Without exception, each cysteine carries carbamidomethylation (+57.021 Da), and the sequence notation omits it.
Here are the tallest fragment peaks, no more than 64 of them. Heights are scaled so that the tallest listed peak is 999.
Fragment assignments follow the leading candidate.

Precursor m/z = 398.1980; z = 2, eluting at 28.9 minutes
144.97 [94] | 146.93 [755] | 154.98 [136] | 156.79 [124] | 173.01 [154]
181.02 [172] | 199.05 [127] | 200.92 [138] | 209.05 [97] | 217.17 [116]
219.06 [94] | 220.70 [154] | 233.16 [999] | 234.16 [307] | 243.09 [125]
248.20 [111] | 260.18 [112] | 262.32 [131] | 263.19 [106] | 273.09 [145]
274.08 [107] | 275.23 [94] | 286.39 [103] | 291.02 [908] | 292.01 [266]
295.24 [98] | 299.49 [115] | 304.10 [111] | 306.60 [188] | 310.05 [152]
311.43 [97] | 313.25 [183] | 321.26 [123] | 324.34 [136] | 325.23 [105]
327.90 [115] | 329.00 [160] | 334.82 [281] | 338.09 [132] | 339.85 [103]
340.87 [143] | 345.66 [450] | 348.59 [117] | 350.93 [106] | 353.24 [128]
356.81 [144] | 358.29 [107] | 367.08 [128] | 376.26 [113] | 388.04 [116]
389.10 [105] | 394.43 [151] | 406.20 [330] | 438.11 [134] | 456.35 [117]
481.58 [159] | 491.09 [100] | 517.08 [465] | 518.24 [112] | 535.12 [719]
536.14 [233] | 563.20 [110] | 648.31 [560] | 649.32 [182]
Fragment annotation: 146.93 (y1); 233.16 (a2); 234.16 (y2); 243.09 (b2-H2O); 291.02 (y3); 406.20 (y4); 535.12 (y5); 536.14 (y5 isotope); 648.31 (y6)
Rank 1: FLEDGSK
Conf.: confident
Molecular formula: C35H54N8O13
Precursor mass error: +0.5 ppm
Backbone bonds with an ion: 6 of 6
Protein's organism: Filifactor alocis
Observed mass: 794.381 Da
Order not fixed by the main ion series: none

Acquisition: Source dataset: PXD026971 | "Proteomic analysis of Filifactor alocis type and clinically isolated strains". The sample under study is from Filifactor alocis. Recorded for this sample: material: cells; medium: fastidious anaerobe agar; time: 3 days; extract: tryptic digest (PreOmics iST). Peptides were produced with trypsin as the protease. MS instrument: Orbitrap Fusion | fragmentation: HCD. Fragment masses are of low resolution, good to about 0.5 m/z.